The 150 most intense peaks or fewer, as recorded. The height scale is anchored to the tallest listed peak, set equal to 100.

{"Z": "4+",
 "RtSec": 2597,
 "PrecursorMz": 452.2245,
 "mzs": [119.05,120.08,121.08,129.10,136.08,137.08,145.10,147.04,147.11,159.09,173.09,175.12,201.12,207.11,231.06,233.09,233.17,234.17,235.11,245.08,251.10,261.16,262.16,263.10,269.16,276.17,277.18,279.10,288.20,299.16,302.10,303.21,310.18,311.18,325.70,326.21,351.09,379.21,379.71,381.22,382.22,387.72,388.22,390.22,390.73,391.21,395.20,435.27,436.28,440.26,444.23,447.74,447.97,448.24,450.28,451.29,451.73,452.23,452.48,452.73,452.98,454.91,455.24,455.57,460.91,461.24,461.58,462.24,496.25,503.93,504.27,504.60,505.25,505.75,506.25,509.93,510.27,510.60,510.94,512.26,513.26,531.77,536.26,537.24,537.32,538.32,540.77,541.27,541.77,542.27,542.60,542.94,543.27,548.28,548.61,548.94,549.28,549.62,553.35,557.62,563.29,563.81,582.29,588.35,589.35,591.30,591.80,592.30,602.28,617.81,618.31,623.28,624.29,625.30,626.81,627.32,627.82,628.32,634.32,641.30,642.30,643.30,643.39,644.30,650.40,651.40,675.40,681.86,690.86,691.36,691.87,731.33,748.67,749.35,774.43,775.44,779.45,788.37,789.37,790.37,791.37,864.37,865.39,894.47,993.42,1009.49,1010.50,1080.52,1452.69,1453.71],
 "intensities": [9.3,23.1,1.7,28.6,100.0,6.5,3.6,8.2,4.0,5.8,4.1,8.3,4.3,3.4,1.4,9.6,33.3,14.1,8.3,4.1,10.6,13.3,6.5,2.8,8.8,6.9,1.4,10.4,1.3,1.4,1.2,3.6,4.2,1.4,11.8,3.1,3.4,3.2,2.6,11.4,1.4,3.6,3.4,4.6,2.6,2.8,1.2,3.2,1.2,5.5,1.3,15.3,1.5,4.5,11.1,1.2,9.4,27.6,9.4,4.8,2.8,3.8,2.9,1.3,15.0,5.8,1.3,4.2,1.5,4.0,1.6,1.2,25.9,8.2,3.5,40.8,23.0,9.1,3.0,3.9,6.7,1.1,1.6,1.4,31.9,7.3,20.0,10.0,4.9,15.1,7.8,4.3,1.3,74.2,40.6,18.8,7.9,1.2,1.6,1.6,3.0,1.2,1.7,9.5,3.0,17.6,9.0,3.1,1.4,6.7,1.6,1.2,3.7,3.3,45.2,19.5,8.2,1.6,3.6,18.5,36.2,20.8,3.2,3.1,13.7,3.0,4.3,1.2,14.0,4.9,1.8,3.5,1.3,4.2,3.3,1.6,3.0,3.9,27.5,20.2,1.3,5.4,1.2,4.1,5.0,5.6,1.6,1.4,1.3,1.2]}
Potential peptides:
1. YDFKATADDELSFKR (high)
Modifications: none | Chemical formula: C81H120N20O27 | Mass error: +3.2 ppm | Bond coverage: 14 of 14 | Source protein: Growth factor receptor-bound protein 2 (GRB2, P62993) | Protein positions: 7-21 | Species: Homo sapiens | Residues the ladder does not order: none
Peak identities:
| m/z | ion |
|---|---|
| 120.08 | immonium F |
| 121.08 | immonium F M+1 |
| 136.08 | immonium Y |
| 137.08 | immonium Y M+1 |
| 145.10 | internal AT-CO |
| 173.09 | internal AT |
| 175.12 | y1 |
| 201.12 | internal LS |
| 207.11 | internal SF-CO |
| 231.06 | internal DD |
| 235.11 | internal SF |
| 245.08 | internal DE |
| 251.10 | a2 |
| 263.10 | internal DF |
| 269.16 | y4^2 |
| 276.17 | internal FK |
| 277.18 | internal FK M+1 |
| 279.10 | b2 |
| 302.10 | internal ADD |
| 303.21 | y2 |
| 325.70 | y5^2 |
| 326.21 | y5^2 M+1 |
| 381.22 | y6-H2O^2 |
| 390.22 | y6^2 |
| 390.73 | y6^2 M+1 |
| 447.74 | y7^2 |
| 447.97 | p-NH3^4 |
| 448.24 | y7^2 M+1 |
| 450.28 | y3 |
| 451.29 | y3 M+1 |
| 452.23 | p^4 |
| 452.48 | p^4 M+1 |
| 452.73 | p^4 M+2 |
| 452.98 | p^4 M+3 |
| 460.91 | y12^3 |
| 461.24 | y12^3 M+1 |
| 461.58 | y12^3 M+2 |
| 462.24 | internal DFKA |
| 496.25 | y8-H2O^2 |
| 505.25 | y8^2 |
| 505.75 | y8^2 M+1 |
| 506.25 | y8^2 M+2 |
| 509.93 | y13^3 |
| 510.27 | y13^3 M+1 |
| 510.60 | y13^3 M+2 |
| 510.94 | y13^3 M+3 |
| 531.77 | y9-H2O^2 |
| 537.24 | b4-NH3 |
| 537.32 | y4 |
| 538.32 | y4 M+1 |
| 540.77 | y9^2 |
| 541.27 | y9^2 M+1 |
| 541.77 | y9^2 M+2 |
| 548.28 | y14^3 |
| 548.61 | y14^3 M+1 |
| 548.94 | y14^3 M+2 |
| 549.28 | y14^3 M+3 |
| 582.29 | y10-H2O^2 |
| 591.30 | y10^2 |
| 591.80 | y10^2 M+1 |
| 592.30 | y10^2 M+2 |
| 617.81 | y11-H2O^2 |
| 626.81 | y11^2 |
| 627.32 | y11^2 M+1 |
| 627.82 | y11^2 M+2 |
| 628.32 | y11^2 M+3 |
| 650.40 | y5 |
| 681.86 | y12-H2O^2 |
| 690.86 | y12^2 |
| 691.36 | y12^2 M+1 |
| 691.87 | y12^2 M+2 |
| 779.45 | y6 |
| 894.47 | y7 |
| 1009.49 | y8 |
| 1010.50 | y8 M+1 |

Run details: Sample species: Homo sapiens. Proteins were cut into peptides with trypsin. Fragmentation method: HCD.